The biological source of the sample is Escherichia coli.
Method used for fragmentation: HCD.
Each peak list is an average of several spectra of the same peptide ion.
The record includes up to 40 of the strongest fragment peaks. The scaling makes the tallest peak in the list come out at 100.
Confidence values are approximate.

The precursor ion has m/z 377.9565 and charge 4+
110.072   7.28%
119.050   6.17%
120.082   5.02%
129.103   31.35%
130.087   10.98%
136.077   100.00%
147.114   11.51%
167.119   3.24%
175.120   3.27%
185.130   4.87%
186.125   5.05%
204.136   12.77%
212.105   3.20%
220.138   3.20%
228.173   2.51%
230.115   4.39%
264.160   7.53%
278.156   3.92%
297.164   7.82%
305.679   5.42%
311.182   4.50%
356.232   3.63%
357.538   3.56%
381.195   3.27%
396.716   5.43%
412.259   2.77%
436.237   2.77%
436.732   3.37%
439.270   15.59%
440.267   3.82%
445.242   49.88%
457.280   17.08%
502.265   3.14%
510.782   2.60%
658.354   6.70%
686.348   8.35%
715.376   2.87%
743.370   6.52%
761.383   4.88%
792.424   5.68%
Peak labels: 136.077 is imm(Y), 445.242 is y8(2+), 129.103 is y1-18, 457.280 is b4, 439.270 is b4-18, 204.136 is y2, 147.114 is y1, 130.087 is y1-17, 686.348 is internal PGRFPM, 297.164 is y8(3+), 792.424 is y7, 396.716 is y7(2+), 186.125 is y2-18, 120.082 is imm(F), 311.182 is internal PGR, 230.115 is internal QT, 440.267 is b4-18 iso1, 356.232 is b3, 436.732 is y8-17(2+), 212.105 is internal QT-18, 220.138 is b4-18(2+), 228.173 is b2
Plausible peptides:
  KVQTYPGRFPMGK	99%
Mods: none
Molecular formula: C69H109N19O17S
Calculated monoisotopic mass: 1507.7970 Da
Explained intensity: 80%
Bonds covered: 7 of 12
Species: Escherichia coli